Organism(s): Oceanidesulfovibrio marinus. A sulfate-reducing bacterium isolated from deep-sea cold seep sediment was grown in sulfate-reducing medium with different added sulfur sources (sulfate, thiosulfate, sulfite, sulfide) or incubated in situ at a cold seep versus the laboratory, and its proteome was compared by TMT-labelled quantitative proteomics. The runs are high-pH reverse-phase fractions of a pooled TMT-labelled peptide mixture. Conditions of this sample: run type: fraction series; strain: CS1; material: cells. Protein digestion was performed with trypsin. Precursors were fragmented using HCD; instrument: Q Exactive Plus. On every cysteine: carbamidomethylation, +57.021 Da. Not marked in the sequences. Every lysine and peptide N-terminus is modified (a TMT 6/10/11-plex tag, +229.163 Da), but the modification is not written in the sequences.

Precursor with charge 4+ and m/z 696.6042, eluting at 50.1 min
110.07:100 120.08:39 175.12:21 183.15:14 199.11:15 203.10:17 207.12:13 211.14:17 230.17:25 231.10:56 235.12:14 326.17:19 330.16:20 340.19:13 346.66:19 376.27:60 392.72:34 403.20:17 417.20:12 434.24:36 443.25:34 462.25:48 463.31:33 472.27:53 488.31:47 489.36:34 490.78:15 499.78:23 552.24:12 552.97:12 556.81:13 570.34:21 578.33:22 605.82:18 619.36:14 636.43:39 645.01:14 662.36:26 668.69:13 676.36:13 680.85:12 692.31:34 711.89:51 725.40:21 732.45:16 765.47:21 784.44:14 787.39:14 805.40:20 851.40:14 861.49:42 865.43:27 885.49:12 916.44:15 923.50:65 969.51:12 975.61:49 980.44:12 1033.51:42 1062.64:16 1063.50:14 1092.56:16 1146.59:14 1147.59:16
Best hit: FLELEHPDLVPHFEALDTM(ox)ER
Match probability: 99%
Formula: C123[13C]4H192N29[15N]O38S | Calculated monoisotopic mass: 2782.3839 Da | Matched intensity: 33% | Cleavages seen: 13 of 20 | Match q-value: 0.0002 | Precursor neutral mass: 2782.388 Da | Stretches of unproven order: F1-E3, P7-D8, P11-H12, L16-D17, T18-E20
Fragment matches:
110.07 100 imm H
120.08 39 imm F
175.12 21 y1
183.15 14 unknown
199.11 15 unknown
203.10 17 unknown
207.12 13 unknown
211.14 17 unknown
230.17 25 intact tag
231.10 56 unknown
235.12 14 unknown
326.17 19 internal-PDL
330.16 20 internal-LDT
340.19 13 unknown
346.66 19 unknown
376.27 60 unknown
392.72 34 unknown
403.20 17 unknown
417.20 12 y7-H2O²⁺
434.24 36 unknown
443.25 34 unknown
462.25 48 unknown
463.31 33 unknown
472.27 53 unknown
488.31 47 unknown
489.36 34 unknown
490.78 15 unknown
499.78 23 b6²⁺
552.24 12 y4
552.97 12 b12³⁺
556.81 13 unknown
570.34 21 unknown
578.33 22 unknown
605.82 18 b8²⁺
619.36 14 b3
636.43 39 unknown
645.01 14 b14³⁺
662.36 26 b9²⁺
668.69 13 b15³⁺
676.36 13 unknown
680.85 12 unknown
692.31 34 unknown
711.89 51 b10²⁺
725.40 21 unknown
732.45 16 b4
765.47 21 unknown
784.44 14 unknown
787.39 14 y13²⁺
805.40 20 unknown
851.40 14 y7
861.49 42 b5
865.43 27 unknown
885.49 12 unknown
916.44 15 y8-CH4SO
923.50 65 unknown
969.51 12 unknown
975.61 49 unknown
980.44 12 y8
1033.51 42 unknown
1062.64 16 unknown
1063.50 14 y9-CH4SO
1092.56 16 unknown
1146.59 14 unknown
1147.59 16 unknown